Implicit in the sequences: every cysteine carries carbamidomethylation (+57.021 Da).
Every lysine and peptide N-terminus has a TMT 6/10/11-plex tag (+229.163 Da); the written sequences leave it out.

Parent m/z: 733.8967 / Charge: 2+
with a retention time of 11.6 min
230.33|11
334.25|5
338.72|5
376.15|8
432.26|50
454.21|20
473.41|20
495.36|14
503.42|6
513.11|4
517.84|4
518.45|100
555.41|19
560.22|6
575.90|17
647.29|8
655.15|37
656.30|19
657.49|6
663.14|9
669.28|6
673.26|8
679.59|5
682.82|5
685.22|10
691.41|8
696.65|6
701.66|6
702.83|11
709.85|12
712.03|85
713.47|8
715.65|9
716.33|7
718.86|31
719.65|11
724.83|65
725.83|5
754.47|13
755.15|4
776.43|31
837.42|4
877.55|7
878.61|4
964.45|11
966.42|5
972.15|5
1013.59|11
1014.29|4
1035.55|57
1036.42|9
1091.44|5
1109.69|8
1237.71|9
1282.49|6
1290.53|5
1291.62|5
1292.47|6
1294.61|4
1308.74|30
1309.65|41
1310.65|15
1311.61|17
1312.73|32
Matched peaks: -
Possible sequences: no peptide assigned

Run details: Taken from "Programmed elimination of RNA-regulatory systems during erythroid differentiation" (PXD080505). The study covers Homo sapiens and Mus musculus. Sample details: material: sorted blood reticulocytes; method: TMT multiplexed, SPS-MS3 with FAIMS; fraction: BPRP fraction 11. Protease: trypsin. MS2 fragmentation method: CID. Fragment masses are of low resolution, good to about 0.5 m/z.